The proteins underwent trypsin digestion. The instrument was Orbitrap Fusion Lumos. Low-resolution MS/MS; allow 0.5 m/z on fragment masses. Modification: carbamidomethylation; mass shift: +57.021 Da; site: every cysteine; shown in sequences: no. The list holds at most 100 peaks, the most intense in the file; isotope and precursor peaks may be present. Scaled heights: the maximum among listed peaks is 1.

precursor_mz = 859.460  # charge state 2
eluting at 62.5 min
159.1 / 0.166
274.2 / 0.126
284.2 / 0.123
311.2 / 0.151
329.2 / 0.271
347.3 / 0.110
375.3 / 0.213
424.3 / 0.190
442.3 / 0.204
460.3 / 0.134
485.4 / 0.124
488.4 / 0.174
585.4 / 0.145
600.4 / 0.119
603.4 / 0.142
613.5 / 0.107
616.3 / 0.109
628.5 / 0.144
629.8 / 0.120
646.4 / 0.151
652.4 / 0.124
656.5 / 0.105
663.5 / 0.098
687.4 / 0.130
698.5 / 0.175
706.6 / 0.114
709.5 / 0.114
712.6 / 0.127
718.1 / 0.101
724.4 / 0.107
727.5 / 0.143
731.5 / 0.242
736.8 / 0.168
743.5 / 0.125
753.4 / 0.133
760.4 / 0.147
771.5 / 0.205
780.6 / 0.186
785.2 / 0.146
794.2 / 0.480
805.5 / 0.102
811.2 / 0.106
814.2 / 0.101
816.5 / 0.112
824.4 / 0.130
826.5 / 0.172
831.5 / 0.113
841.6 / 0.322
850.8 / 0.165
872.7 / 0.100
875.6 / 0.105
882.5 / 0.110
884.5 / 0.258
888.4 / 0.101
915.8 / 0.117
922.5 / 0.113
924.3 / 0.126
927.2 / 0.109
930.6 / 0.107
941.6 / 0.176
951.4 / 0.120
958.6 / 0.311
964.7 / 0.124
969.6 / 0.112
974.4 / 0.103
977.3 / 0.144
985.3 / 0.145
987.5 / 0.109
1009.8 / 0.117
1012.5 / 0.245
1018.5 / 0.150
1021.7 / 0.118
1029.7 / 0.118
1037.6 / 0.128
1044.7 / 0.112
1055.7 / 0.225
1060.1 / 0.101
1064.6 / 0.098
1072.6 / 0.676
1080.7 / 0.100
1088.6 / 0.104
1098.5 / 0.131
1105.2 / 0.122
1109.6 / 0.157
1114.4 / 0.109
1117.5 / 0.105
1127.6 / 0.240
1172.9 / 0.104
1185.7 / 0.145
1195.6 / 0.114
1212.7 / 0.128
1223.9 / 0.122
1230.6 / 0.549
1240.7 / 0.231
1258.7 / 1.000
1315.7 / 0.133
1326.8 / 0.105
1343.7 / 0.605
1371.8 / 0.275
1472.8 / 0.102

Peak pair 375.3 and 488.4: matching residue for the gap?
Delta = 113.1; match: leucine or isoleucine (L/I) (residue mass 113.1).

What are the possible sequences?
1) SASTLWNVQKDLKDL, probability 99%

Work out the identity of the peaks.
b4-H2O 329.2; b4 347.3; y3 375.3; b5-H2O 442.3; b5 460.3; y4 488.4; y5-H2O 585.4; y5 603.4; b6 646.4; y6 731.5; b7 760.4; y13++ 780.6; b14++ 794.2; y8 958.6; b9 987.5; y9 1072.6; b11-H2O 1212.7; b11 1230.6; y10-H2O 1240.7; y10 1258.7; b12 1343.7; y11 1371.8; y12 1472.8